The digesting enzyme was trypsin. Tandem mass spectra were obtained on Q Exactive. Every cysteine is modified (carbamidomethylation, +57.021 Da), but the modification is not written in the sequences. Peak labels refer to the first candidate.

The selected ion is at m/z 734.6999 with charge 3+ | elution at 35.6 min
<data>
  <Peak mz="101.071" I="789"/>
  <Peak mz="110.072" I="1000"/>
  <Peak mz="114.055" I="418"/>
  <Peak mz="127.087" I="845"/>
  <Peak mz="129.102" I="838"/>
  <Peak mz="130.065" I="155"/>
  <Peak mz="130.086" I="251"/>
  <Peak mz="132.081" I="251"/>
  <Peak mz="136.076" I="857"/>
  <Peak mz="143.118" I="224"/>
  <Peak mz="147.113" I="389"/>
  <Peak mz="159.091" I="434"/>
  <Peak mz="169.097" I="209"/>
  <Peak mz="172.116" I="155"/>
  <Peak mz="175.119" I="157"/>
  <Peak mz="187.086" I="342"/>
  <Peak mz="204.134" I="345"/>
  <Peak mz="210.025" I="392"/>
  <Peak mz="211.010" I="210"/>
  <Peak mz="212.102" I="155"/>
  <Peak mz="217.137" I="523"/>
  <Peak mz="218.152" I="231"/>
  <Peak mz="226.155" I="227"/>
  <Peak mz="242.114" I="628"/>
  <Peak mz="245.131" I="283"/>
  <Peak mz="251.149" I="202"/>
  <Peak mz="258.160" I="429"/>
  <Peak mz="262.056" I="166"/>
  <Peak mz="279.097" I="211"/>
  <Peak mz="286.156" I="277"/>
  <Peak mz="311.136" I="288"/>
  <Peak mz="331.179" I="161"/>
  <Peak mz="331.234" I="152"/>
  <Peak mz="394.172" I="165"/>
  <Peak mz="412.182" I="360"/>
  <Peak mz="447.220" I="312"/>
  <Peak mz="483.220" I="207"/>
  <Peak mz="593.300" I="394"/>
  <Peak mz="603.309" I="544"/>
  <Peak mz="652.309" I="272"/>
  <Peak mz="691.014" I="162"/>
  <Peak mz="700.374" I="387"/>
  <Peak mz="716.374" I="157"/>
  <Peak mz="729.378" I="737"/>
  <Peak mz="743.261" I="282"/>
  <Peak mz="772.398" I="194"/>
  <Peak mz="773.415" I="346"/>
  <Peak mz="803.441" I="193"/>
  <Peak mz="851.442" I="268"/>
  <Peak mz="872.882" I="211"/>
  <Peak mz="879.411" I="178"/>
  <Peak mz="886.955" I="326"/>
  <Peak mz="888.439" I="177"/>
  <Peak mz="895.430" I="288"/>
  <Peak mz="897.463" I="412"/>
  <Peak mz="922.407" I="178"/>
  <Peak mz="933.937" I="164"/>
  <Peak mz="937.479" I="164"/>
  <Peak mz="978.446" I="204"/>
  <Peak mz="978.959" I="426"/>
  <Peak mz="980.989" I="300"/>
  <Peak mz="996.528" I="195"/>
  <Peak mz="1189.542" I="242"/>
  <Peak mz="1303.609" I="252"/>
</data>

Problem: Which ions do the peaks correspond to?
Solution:
- 147.113: y1
- 204.134: y2
- 447.220: y4
- 603.309: y6
- 773.415: y8
- 888.439: y9
- 1189.542: y12
- 851.442: y17^2+
- 886.955: y18^2+
- 937.479: y19^2+
- 980.989: y20^2+
- 114.055: b1
- 242.114: b2
- 129.102: y1-18
- 130.086: y1-17
- 311.136: b3-18
- 412.182: b4-18
- 483.220: b5-18
- 996.528: b10-17
- 101.071: imm(Q)

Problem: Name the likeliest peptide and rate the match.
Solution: {"[+42.0106]-AQSTASAILKDDADGLGVNEGK": 0.99}